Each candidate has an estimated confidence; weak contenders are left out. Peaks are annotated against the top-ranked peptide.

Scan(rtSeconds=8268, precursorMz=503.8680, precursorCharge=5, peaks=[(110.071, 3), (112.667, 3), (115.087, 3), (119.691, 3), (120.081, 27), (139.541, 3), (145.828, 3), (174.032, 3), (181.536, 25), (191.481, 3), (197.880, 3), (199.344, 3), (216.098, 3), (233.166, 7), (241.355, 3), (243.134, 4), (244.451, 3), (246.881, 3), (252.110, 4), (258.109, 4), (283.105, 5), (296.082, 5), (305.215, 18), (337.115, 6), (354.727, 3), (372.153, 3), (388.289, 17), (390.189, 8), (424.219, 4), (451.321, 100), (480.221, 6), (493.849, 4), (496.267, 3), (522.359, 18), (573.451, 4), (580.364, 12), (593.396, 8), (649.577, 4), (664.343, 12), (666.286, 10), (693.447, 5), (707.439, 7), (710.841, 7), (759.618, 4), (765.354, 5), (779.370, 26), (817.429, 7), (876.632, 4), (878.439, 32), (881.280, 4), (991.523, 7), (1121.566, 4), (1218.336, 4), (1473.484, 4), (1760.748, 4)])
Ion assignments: [(110.071, "immonium H"), (120.081, "immonium F"), (243.134, "LE internal"), (252.110, "HN internal"), (258.109, "EQ internal"), (305.215, "cleaved tag"), (372.153, "NEQ internal"), (390.189, "b_7 2+"), (451.321, "y_1"), (480.221, "HNID internal"), (496.267, "b_9 2+"), (522.359, "y_2"), (593.396, "y_3"), (664.343, "b_6"), (707.439, "y_4"), (710.841, "b_13 2+"), (779.370, "b_7"), (878.439, "b_8"), (991.523, "b_9")]
Sequence: LGEHNIDVLEGNEQFINAAK[TMTpro] [fairly high, 90%]
Modifications: a TMTpro tag on K20 | Monoisotopic mass: 2514.3039 Da | Mass error: -0.1 ppm | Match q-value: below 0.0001 | Protein: Trypsin (P00761) | Residues: 58-77 | Taxon: Sus scrofa | Precursor neutral mass: 2514.304 Da | Stretches of unproven order: L1-I6, E10-E13, Q14-I16

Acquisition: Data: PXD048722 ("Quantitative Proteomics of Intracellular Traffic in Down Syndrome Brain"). The material is from Mus musculus. Sample details: strain: Ts65Dn x B6C3F1 offspring; material: cerebral cortex synaptic fraction; extract: Triton-insoluble synaptic fraction. For digestion, trypsin was used. The peptides were measured on Orbitrap Fusion.